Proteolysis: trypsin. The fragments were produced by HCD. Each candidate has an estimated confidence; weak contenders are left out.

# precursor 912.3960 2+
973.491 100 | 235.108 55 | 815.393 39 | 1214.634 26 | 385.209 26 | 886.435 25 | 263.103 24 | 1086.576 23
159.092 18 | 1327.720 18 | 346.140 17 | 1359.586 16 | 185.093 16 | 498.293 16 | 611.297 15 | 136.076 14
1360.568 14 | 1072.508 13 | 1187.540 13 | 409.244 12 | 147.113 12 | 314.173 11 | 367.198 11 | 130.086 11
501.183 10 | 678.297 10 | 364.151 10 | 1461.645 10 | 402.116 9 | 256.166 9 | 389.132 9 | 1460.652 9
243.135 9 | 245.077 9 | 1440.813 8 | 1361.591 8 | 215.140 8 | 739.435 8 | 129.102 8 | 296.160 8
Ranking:
1) DFTTGDDWAGFSDYVK, 0.99
Modifications: none
Molecular formula: C83H110N18O29
Cleavages seen: 9 of 15
Measured neutral mass: 1822.777 Da
Residues the ladder does not order: D1-F2, G5-D6, G10-D13, Y14-V15
What each peak is:
973.491 100 = ? | 235.108 55 = a2 | 815.393 39 = y7 | 1214.634 26 = ? | 385.209 26 = ? | 886.435 25 = y8 | 263.103 24 = b2 | 1086.576 23 = ?
159.092 18 = W immonium | 1327.720 18 = ? | 346.140 17 = b3-H2O | 1359.586 16 = y12 | 185.093 16 = ? | 498.293 16 = ? | 611.297 15 = ? | 136.076 14 = Y immonium
1360.568 14 = ? | 1072.508 13 = y9 | 1187.540 13 = y10 | 409.244 12 = y3 | 147.113 12 = y1 | 314.173 11 = ? | 367.198 11 = ? | 130.086 11 = y1-NH3
501.183 10 = ? | 678.297 10 = ? | 364.151 10 = b3 | 1461.645 10 = ? | 402.116 9 = ? | 256.166 9 = ? | 389.132 9 = int. TGDD | 1460.652 9 = ?
243.135 9 = ? | 245.077 9 = ? | 1440.813 8 = ? | 1361.591 8 = ? | 215.140 8 = ? | 739.435 8 = ? | 129.102 8 = y1-H2O | 296.160 8 = ?
Likely co-fragmented peptide: EIAALLQIPVVAGTC(cam)NR/2 at m/z 913.01, with b2 243.135, b3 314.173, b4 385.209, b5 498.293, y6 678.297, b7 739.435, y9 973.491, y10 1086.576, y11 1214.634, y12 1327.720